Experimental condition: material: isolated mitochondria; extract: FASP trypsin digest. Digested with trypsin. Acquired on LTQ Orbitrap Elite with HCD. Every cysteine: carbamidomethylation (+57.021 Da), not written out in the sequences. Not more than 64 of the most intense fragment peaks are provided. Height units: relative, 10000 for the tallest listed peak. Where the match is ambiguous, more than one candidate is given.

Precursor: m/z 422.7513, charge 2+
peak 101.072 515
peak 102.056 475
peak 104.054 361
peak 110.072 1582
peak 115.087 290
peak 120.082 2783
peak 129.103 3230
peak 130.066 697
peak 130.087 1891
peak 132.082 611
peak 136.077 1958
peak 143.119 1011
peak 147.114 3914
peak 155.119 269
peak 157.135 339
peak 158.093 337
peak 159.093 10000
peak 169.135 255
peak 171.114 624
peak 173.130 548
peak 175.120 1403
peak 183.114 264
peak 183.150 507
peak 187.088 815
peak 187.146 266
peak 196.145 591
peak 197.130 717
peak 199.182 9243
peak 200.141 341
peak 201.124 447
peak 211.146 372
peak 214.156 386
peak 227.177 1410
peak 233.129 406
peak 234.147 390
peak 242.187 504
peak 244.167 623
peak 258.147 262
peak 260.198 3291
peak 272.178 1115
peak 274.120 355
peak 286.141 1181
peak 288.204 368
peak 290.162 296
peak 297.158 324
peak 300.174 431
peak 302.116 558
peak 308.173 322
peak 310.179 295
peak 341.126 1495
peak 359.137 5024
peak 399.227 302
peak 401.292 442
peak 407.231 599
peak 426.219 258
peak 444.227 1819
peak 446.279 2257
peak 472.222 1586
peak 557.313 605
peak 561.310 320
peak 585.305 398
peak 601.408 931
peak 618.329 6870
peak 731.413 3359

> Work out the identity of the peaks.
m/z 159.093: imm(W)
m/z 199.182: a2
m/z 618.329: y5
m/z 359.137: int. GDW
m/z 147.114: y1
m/z 731.413: y6
m/z 260.198: y2
m/z 129.103: y1-H2O
m/z 446.279: y3
m/z 130.087: y1-NH3
m/z 472.222: int. LGDW
m/z 227.177: b2
m/z 286.141: int. LGD
m/z 272.178: int. WL-CO
m/z 143.119: int. LG-CO
m/z 171.114: int. LG
m/z 557.313: a5
m/z 302.116: int. DW
m/z 242.187: y2-H2O
m/z 300.174: int. WL
m/z 585.305: b5
m/z 274.120: int. DW-CO
m/z 561.310: y4
m/z 399.227: b4

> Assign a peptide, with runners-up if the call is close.
* LLGDWLK, 0.99

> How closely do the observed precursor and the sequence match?
The error is +3.1 ppm, given a calculated m/z of 422.7500.

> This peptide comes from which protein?
Nucleocytoplasmic transporter (CAALFM_C405180CA, A0A1D8PM92), residues 1003 to 1009.